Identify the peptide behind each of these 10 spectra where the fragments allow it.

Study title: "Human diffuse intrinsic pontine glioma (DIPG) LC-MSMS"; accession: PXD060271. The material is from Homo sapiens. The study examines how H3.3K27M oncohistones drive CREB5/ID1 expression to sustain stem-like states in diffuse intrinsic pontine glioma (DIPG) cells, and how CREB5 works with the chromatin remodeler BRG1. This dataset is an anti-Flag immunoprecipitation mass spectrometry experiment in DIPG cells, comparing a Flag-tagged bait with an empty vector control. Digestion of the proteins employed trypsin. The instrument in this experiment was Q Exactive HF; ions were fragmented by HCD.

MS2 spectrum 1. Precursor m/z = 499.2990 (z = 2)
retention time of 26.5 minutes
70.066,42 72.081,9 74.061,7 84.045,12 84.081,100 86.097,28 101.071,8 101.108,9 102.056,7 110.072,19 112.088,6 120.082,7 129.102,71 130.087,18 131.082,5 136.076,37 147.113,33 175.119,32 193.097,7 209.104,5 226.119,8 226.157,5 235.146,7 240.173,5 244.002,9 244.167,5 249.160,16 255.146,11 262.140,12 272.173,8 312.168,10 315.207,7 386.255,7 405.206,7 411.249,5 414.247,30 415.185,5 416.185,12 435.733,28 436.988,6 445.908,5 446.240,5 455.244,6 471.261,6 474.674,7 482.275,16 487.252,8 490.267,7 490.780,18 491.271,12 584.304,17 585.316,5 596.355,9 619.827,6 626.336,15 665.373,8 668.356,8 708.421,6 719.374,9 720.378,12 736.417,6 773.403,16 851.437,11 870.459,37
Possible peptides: unidentified
Measured neutral mass: 996.583 Da

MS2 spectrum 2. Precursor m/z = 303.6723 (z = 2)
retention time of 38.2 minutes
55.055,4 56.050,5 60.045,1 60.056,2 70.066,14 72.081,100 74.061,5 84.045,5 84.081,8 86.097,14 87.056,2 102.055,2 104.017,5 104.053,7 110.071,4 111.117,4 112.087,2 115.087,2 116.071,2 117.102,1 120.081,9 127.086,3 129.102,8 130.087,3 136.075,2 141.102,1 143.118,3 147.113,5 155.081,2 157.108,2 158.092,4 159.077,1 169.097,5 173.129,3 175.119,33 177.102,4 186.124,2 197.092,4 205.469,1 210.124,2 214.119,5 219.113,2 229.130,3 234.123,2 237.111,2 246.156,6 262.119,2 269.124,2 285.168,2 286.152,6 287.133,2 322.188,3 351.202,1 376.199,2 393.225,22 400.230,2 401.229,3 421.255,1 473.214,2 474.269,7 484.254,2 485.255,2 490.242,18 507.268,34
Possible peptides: unknown
Measured neutral mass: 605.330 Da

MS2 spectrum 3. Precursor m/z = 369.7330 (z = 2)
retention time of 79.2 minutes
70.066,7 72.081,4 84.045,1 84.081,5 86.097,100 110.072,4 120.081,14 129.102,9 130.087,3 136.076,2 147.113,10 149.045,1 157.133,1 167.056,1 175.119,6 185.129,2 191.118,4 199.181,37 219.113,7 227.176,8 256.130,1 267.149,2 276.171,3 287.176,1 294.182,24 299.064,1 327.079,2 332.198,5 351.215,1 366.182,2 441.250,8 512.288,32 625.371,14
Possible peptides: unknown
Measured neutral mass: 737.451 Da

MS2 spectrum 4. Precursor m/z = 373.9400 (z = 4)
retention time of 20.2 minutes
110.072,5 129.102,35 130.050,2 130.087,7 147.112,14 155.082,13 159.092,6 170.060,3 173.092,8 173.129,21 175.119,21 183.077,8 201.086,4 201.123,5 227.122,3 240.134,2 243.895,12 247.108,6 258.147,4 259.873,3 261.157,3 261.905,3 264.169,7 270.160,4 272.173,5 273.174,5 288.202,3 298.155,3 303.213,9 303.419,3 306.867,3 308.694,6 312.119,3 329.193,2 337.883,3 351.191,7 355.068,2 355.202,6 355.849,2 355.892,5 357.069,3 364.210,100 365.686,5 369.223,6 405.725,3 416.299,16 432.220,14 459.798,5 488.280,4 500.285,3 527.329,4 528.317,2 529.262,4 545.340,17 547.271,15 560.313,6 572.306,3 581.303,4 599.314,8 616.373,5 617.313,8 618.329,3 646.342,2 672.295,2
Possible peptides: no peptide assigned
Measured neutral mass: 1491.731 Da

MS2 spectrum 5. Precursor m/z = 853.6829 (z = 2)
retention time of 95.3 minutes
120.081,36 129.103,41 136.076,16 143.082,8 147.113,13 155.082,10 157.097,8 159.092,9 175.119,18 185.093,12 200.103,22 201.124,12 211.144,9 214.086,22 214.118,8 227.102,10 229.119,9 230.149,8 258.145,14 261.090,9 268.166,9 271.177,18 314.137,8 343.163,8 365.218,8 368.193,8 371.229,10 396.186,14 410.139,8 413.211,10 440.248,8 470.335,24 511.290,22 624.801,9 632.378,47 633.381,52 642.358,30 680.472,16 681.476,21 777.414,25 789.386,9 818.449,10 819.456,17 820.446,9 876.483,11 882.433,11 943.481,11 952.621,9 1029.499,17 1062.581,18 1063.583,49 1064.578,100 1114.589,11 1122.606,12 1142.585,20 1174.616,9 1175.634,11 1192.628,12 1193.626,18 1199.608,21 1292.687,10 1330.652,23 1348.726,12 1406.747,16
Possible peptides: not identified
Measured neutral mass: 1705.351 Da

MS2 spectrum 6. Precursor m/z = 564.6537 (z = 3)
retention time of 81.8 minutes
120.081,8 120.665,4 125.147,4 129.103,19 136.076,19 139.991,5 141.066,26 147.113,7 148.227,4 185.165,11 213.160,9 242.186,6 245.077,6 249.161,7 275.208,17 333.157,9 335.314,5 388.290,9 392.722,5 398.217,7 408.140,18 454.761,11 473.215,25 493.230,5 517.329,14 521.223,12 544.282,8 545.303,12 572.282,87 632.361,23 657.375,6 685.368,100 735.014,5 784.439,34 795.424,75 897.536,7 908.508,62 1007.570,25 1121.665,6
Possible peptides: unassigned
Measured neutral mass: 1690.939 Da

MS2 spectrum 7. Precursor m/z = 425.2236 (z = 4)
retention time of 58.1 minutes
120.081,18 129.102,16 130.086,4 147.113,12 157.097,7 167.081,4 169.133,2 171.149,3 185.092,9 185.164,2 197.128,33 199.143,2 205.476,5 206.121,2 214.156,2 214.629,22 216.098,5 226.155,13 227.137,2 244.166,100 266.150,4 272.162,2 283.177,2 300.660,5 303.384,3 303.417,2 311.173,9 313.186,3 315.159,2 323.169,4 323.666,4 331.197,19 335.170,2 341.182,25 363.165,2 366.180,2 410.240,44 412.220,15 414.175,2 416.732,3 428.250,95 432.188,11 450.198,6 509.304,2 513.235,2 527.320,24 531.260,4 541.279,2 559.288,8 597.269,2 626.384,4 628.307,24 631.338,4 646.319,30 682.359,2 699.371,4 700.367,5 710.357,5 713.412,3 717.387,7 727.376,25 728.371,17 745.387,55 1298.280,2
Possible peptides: no reliable match
Measured neutral mass: 1696.865 Da

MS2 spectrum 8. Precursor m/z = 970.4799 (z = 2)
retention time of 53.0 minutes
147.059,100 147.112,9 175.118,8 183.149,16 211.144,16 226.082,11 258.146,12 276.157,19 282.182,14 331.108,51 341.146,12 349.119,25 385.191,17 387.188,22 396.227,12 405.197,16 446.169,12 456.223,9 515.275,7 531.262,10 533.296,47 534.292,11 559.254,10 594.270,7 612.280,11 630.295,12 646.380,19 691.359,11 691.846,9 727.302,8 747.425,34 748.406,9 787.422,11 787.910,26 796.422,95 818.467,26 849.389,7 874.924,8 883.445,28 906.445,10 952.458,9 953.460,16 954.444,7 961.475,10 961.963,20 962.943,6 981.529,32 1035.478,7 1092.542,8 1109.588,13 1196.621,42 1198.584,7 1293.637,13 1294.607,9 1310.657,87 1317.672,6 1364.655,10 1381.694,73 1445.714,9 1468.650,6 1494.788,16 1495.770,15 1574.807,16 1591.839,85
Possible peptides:
* GEVC[Carbamidomethyl]IAKYTVDQTWNR: tentative
Measured neutral mass: 1938.945 Da
Annotation:
147.059,100 [unassigned] 147.112,9 [unassigned] 175.118,8 [y1] 183.149,16 [unassigned] 211.144,16 [unassigned] 226.082,11 [unassigned] 258.146,12 [a3] 276.157,19 [unassigned] 282.182,14 [unassigned] 331.108,51 [unassigned] 341.146,12 [unassigned] 349.119,25 [unassigned] 385.191,17 [unassigned] 387.188,22 [unassigned] 396.227,12 [unassigned] 405.197,16 [unassigned] 446.169,12 [b4] 456.223,9 [unassigned] 515.275,7 [unassigned] 531.262,10 [a5] 533.296,47 [unassigned] 534.292,11 [unassigned] 559.254,10 [b5] 594.270,7 [unassigned] 612.280,11 [b6-H2O] 630.295,12 [b6] 646.380,19 [unassigned] 691.359,11 [y11(2+)] 691.846,9 [unassigned] 727.302,8 [unassigned] 747.425,34 [unassigned] 748.406,9 [unassigned] 787.422,11 [unassigned] 787.910,26 [unassigned] 796.422,95 [unassigned] 818.467,26 [unassigned] 849.389,7 [unassigned] 874.924,8 [unassigned] 883.445,28 [unassigned] 906.445,10 [unassigned] 952.458,9 [unassigned] 953.460,16 [unassigned] 954.444,7 [unassigned] 961.475,10 [prec-H2O(2+)] 961.963,20 [prec-NH3(2+)] 962.943,6 [unassigned] 981.529,32 [unassigned] 1035.478,7 [unassigned] 1092.542,8 [unassigned] 1109.588,13 [unassigned] 1196.621,42 [unassigned] 1198.584,7 [unassigned] 1293.637,13 [y10-NH3] 1294.607,9 [unassigned] 1310.657,87 [y10] 1317.672,6 [unassigned] 1364.655,10 [b12] 1381.694,73 [y11] 1445.714,9 [unassigned] 1468.650,6 [unassigned] 1494.788,16 [y12] 1495.770,15 [unassigned] 1574.807,16 [unassigned] 1591.839,85 [unassigned]

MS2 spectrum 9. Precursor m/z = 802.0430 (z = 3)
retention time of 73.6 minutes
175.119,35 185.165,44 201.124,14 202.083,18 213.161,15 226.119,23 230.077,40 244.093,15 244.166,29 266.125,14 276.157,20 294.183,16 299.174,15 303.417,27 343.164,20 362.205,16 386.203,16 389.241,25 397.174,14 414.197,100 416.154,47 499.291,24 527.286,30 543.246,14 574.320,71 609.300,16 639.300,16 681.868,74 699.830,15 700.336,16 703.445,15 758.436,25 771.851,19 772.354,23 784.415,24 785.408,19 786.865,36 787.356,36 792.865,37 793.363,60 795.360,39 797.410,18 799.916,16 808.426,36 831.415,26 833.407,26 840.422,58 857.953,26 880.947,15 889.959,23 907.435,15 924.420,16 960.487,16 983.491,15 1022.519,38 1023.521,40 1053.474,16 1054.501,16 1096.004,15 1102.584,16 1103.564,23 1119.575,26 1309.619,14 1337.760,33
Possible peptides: unassigned
Measured neutral mass: 2403.107 Da

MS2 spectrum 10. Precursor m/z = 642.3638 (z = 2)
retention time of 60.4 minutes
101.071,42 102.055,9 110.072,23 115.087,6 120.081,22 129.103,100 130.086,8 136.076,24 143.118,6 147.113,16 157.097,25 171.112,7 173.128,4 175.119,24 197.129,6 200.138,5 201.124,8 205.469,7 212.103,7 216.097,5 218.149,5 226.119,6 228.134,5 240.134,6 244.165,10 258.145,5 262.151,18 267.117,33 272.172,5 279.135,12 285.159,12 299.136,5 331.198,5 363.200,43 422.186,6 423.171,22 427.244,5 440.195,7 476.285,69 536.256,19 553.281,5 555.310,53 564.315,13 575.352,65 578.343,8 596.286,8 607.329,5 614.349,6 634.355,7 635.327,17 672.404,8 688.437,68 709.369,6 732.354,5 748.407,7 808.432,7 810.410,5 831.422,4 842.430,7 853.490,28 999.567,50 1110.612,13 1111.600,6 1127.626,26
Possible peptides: no reliable match
Measured neutral mass: 1282.713 Da